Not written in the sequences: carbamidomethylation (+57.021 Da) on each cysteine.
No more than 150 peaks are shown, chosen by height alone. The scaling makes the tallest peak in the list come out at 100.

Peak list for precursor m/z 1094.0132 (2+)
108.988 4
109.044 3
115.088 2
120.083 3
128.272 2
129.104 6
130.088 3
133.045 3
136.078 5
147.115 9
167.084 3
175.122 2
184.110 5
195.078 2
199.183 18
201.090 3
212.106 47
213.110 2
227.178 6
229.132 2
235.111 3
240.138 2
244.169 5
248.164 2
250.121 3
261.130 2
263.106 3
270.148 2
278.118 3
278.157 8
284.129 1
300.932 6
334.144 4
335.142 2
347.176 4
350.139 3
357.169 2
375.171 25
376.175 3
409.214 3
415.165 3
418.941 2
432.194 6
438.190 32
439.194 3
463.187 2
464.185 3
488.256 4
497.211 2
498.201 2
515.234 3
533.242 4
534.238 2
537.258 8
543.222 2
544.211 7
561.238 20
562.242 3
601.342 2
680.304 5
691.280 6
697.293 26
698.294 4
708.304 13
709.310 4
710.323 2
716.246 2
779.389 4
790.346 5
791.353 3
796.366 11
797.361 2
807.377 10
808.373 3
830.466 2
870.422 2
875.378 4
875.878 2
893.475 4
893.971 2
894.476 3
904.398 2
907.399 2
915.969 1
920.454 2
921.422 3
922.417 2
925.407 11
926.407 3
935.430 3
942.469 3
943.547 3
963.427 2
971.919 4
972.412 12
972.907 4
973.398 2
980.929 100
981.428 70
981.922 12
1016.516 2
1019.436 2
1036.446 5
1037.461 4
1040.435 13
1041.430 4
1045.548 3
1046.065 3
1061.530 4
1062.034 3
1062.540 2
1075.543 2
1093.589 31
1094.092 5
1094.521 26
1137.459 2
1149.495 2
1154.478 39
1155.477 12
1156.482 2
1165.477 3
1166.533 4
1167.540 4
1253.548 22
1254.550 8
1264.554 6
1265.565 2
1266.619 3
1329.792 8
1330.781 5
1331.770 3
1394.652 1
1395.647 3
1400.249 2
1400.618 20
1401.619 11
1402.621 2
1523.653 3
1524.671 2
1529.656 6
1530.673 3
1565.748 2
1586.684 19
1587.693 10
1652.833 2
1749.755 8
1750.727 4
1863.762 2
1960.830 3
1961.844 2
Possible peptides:
  LIPNYGEFVNDEVCVCMK, high
Modified residues: only the fixed ones
Elemental formula: C95H147N23O30S3
Error: +12.4 ppm
Bond coverage: 15 of 17
Protein: GNAT family N-acetyltransferase (RAK27_09285, A0AAW9K302)
Position in protein: 132-149
Taxon: Carnobacterium maltaromaticum
Peak identities: 120.083 = immonium F | 129.104 = y1-H2O | 130.088 = y1-NH3 | 133.045 = immonium C(cam) | 136.078 = immonium Y | 147.115 = y1 | 184.110 = int(PN-CO) | 199.183 = a2 | 212.106 = int(PN) | 213.110 = int(PN) M+1 | 227.178 = b2 | 250.121 = int(NY-CO) | 261.130 = y2-NH3 | 278.118 = int(NY) | 278.157 = y2 | 334.144 = int(GEF) | 350.139 = int(YGE) | 375.171 = int(PNY) | 376.175 = int(PNY) M+1 | 432.194 = int(PNYG) | 438.190 = y3 | 439.194 = y3 M+1 | 464.185 = int(NYGE) | 488.256 = int(IPNY) | 497.211 = int(YGEF) | 537.258 = y4 | 561.238 = int(PNYGE) | 562.242 = int(PNYGE) M+1 | 601.342 = b5 | 697.293 = y5 | 698.294 = y5 M+1 | 708.304 = int(PNYGEF) | 709.310 = int(PNYGEF) M+1 | 796.366 = y6 | 875.378 = y14(2+) | 875.878 = y14(2+) M+1 | 907.399 = y7-H2O | 925.407 = y7 | 926.407 = y7 M+1 | 971.919 = y16-H2O(2+) | 972.412 = y16-NH3(2+) | 972.907 = y16-NH3(2+) M+1 | 980.929 = y16(2+) | 981.428 = y16(2+) M+1 | 981.922 = y16(2+) M+2 | 1016.516 = b9-NH3 | 1040.435 = y8 | 1041.430 = y8 M+1 | 1137.459 = y9-NH3 | 1154.478 = y9 | 1155.477 = y9 M+1 | 1156.482 = y9 M+2 | 1253.548 = y10 | 1254.550 = y10 M+1 | 1400.618 = y11 | 1401.619 = y11 M+1 | 1402.621 = y11 M+2 | 1529.656 = y12 | 1530.673 = y12 M+1 | 1586.684 = y13 | 1587.693 = y13 M+1 | 1749.755 = y14

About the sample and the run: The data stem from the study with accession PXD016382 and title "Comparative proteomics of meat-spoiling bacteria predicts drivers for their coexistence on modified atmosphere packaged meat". Sample details: material: bacterial cells; medium: meat simulation medium; time: exponential growth phase. The proteins were cleaved with trypsin. Spectra were recorded on Q Exactive HF-X using HCD fragmentation.